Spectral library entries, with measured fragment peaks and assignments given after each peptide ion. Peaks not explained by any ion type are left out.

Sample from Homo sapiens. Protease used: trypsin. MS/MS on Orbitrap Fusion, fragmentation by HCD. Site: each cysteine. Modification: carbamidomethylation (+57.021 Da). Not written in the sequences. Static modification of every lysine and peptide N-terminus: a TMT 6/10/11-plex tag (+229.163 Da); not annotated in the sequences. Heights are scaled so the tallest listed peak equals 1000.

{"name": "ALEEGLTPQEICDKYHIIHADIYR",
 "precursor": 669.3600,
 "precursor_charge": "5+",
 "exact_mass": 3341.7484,
 "peaks": [[729.399, 1000, "b5"], [842.483, 428, "b6"], [887.475, 384, "y7"], [800.750, 367, "y17+++"], [774.389, 310, "y6"], [543.334, 286, "b3"], [230.170, 216, "cleaved tag"], [672.378, 194, "b4"], [637.330, 186, "y5"], [943.529, 182, "b7"], [110.071, 168, "imm. H"], [1000.556, 167, "y8"], [451.266, 159, "y3"], [726.046, 158, "y15+++ isotope"], [226.119, 139, "internal PQ"], [414.292, 139, "b2"], [829.977, 133, "y11++ isotope"], [355.161, 118, "internal PQE"], [175.119, 111, "y1"], [967.502, 106, "y13++ isotope"], [102.055, 102, "imm. E"], [1088.063, 101, "y15++"], [725.712, 89, "y15+++"], [768.399, 86, "y16+++"], [301.207, 80, "b1"], [387.699, 76, "y6++"], [967.003, 73, "y13++"], [829.475, 70, "y11++"], [1137.614, 69, "y9"], [682.701, 66, "y14+++"], [711.383, 64, "b5-H2O"], [136.076, 58, "imm. Y"]]}
Est. probability: 0.99

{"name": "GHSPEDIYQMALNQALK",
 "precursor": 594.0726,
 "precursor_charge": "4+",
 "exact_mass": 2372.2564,
 "peaks": [[628.809, 1000, "b9++"], [489.360, 687, "y2"], [376.276, 521, "y1"], [426.706, 515, "b6++"], [483.248, 488, "b7++"], [560.397, 484, "y3"], [564.780, 343, "b8++"], [694.330, 275, "b10++"], [729.849, 173, "b11++"], [230.170, 164, "cleaved tag"], [1128.553, 163, "b8"], [965.490, 161, "b7"], [852.406, 147, "b6"], [802.500, 133, "y5"], [688.456, 118, "y4"], [511.284, 109, "b3"], [136.076, 93, "imm. Y"], [104.053, 91, "imm. M"], [243.109, 91, "internal NQ"], [292.128, 74, "internal YQ"], [671.430, 72, "y4-NH3"], [785.471, 57, "y5-NH3"], [424.251, 57, "b2"], [417.700, 50, "b6-H2O++"], [228.135, 47, "internal LN"], [898.559, 46, "y6-NH3"], [1256.613, 43, "b9"], [915.583, 41, "y6"], [619.803, 40, "b9-H2O++"], [721.332, 38, "b11-NH3++"], [101.071, 34, "imm. Q"], [474.244, 30, "b7-H2O++"], [314.145, 30, "internal NQA"], [245.183, 29, "y2++"], [342.129, 27, "internal PED"], [157.133, 26, "internal AL-CO"], [685.321, 26, "b10-H2O++"], [737.375, 22, "b5"], [185.128, 21, "internal AL"], [331.143, 21, "internal QMA"]]}
Est. probability: 0.99

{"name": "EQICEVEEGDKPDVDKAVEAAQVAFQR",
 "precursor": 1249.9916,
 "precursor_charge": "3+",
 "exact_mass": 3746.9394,
 "peaks": [[1165.664, 1000, "y17++"], [230.170, 781, "cleaved tag"], [1418.628, 650, "b10"], [773.949, 587, "y12++"], [1244.319, 469, "precursor-NH3+++"], [1546.887, 306, "y12"], [994.488, 300, "b13++"], [1101.532, 294, "b15++"], [880.995, 270, "y14++"], [1251.688, 227, "y19++"], [889.425, 223, "b5"], [175.118, 214, "y1"], [1787.416, 204, "b26++"], [1574.807, 196, "y24++"], [487.270, 190, "b2"], [1429.731, 185, "b19++"], [988.499, 177, "b6"], [359.212, 165, "b1"], [1760.971, 155, "y14"], [1019.517, 142, "y9"], [987.035, 140, "y16++"], [1246.577, 134, "b8"], [1117.543, 126, "b7"]]}
Est. probability: 0.99

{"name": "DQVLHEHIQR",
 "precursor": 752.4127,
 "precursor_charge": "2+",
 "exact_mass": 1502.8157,
 "peaks": [[743.903, 1000, "precursor-NH3++"], [951.510, 681, "b6"], [553.321, 648, "y4"], [1159.633, 576, "y9"], [345.196, 561, "b1"], [819.422, 528, "y6"], [230.170, 503, "cleaved tag"], [175.119, 496, "y1"], [544.788, 488, "b7++"], [572.324, 472, "b3"], [743.406, 468, "precursor-H2O++"], [932.506, 457, "y7"], [685.407, 454, "b4"], [473.255, 410, "b2"], [822.468, 380, "b5"], [1031.573, 276, "y8"], [682.364, 240, "y5"], [665.359, 238, "b9++"], [601.331, 228, "b8++"], [1173.652, 205, "a8"], [1088.568, 205, "b7"], [544.330, 193, "a3"], [110.071, 176, "imm. H"], [536.293, 133, "y4-NH3"], [303.178, 129, "y2"], [1142.611, 112, "y9-NH3"], [923.515, 109, "a6"], [1201.649, 103, "b8"], [445.261, 102, "a2"], [416.261, 99, "y3"], [476.259, 94, "b6++"], [794.469, 67, "a5"], [267.109, 62, "internal HE"]]}
Est. probability: 0.99

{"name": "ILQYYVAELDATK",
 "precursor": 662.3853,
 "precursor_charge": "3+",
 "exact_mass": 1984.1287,
 "peaks": [[747.461, 1000, "b4"], [910.525, 916, "b5"], [136.076, 746, "imm. Y"], [477.323, 555, "y2"], [548.361, 480, "y3"], [376.276, 450, "y1"], [584.397, 447, "b3"], [1009.592, 369, "b6"], [776.472, 250, "y5"], [1209.671, 243, "b8"], [1080.630, 200, "b7"], [201.087, 182, "internal AE"], [976.552, 166, "y7"], [905.516, 142, "y6"], [230.170, 123, "cleaved tag"], [456.339, 84, "b2"], [645.378, 79, "y4-H2O"], [882.529, 57, "a5"], [343.254, 57, "b1"], [300.155, 55, "internal VAE"], [171.113, 54, "internal VA"], [887.506, 53, "y6-H2O"], [173.092, 52, "internal AT"], [530.349, 51, "y3-H2O"], [758.464, 48, "y5-H2O"], [429.199, 46, "internal AELD"], [719.470, 41, "a4"], [958.541, 39, "y7-H2O"], [102.055, 39, "imm. E"], [981.595, 36, "a6"], [1075.619, 32, "y8"], [229.118, 31, "internal LD"], [299.139, 28, "internal YY-CO"], [263.139, 27, "internal YV"], [459.313, 22, "y2-H2O"], [235.144, 21, "internal YV-CO"], [327.133, 18, "internal YY"], [315.259, 18, "a1"]]}
Est. probability: 0.99

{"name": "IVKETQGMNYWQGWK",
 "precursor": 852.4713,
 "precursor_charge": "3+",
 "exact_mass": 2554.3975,
 "peaks": [[730.420, 1000, "b9++"], [619.377, 827, "y3"], [230.170, 653, "cleaved tag"], [376.276, 564, "y1"], [747.436, 563, "y4"], [811.953, 549, "b10++"], [846.799, 462, "precursor-NH3+++"], [933.518, 434, "y5"], [673.399, 271, "b8++"], [607.880, 255, "b7++"], [969.522, 208, "b12++ isotope"], [562.354, 207, "y2"], [904.994, 193, "b11++"], [343.254, 186, "b1"], [1107.584, 176, "y14++ isotope"], [1096.576, 170, "y6"], [579.368, 170, "b6++"], [464.816, 163, "b4++"], [969.021, 158, "b12++"], [159.091, 145, "imm. W"], [1210.615, 129, "y7"], [998.032, 123, "b13++ isotope"], [1459.834, 121, "b9"], [315.259, 100, "a1"], [1399.691, 99, "y9 isotope"], [1107.073, 95, "y14++"], [997.530, 85, "b13++"], [136.075, 83, "imm. Y"], [1398.684, 82, "y9"], [442.322, 80, "b2"], [846.467, 75, "precursor-H2O+++"], [1214.751, 74, "b7"], [1622.897, 71, "b10"], [515.341, 68, "b5++"]]}
Est. probability: 0.99